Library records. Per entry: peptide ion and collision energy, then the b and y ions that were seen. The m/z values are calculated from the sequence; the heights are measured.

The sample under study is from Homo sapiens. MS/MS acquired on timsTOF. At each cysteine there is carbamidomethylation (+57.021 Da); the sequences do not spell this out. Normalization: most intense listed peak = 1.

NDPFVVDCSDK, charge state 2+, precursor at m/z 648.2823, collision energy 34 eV
mz: 723.2978, int: 1.00 "y6"
mz: 509.2024, int: 0.60 "y4"
mz: 822.3662, int: 0.53 "y7"
mz: 230.0771, int: 0.49 "b2"
mz: 624.2294, int: 0.44 "y5"
mz: 573.2667, int: 0.42 "b5"
mz: 1066.4874, int: 0.37 "y9"
mz: 474.1983, int: 0.34 "b4"
mz: 327.1299, int: 0.31 "b3"
mz: 787.3621, int: 0.27 "b7"
mz: 969.4346, int: 0.19 "y8"
mz: 349.1718, int: 0.15 "y3"

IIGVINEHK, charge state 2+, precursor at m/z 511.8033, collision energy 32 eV
mz: 796.4312, int: 1.00 "y7"
mz: 284.1969, int: 0.59 "b3"
mz: 284.1717, int: 0.46 "y2"
mz: 527.2573, int: 0.44 "y4"
mz: 909.5153, int: 0.44 "y8"
mz: 413.2143, int: 0.31 "y3"
mz: 640.3413, int: 0.27 "y5"
mz: 739.4097, int: 0.23 "y6"

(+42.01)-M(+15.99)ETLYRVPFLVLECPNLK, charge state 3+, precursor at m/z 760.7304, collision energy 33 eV
mz: 524.7603, int: 1.00 "b8++"
mz: 543.3048, int: 0.97 "y9++"
mz: 1085.6023, int: 0.96 "y9"
mz: 704.3707, int: 0.88 "b11++"
mz: 760.3658, int: 0.85 "y6"
mz: 598.2944, int: 0.66 "b9++"
mz: 316.1653, int: 0.59 "y5++"
mz: 1232.6708, int: 0.57 "y10"
mz: 825.4340, int: 0.43 "b13++"
mz: 1048.5132, int: 0.40 "b8"
mz: 1195.5817, int: 0.29 "b9"

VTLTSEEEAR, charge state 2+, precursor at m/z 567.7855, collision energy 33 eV
mz: 821.3635, int: 1.00 "y7"
mz: 720.3159, int: 0.65 "y6"
mz: 934.4476, int: 0.58 "y8"
mz: 633.2839, int: 0.18 "y5"
mz: 1035.4952, int: 0.17 "y9"
mz: 504.2412, int: 0.13 "y4"
mz: 375.1987, int: 0.06 "y3"
mz: 415.2551, int: 0.06 "b4"
mz: 246.1561, int: 0.03 "y2"
mz: 502.2871, int: 0.02 "b5"
mz: 201.1234, int: 0.02 "b2"
mz: 960.4520, int: 0.02 "b9"
mz: 631.3297, int: 0.02 "b6"
mz: 314.2074, int: 0.01 "b3"
mz: 760.3723, int: 0.01 "b7"
mz: 175.1190, int: 0.01 "y1"
mz: 889.4149, int: 0.01 "b8"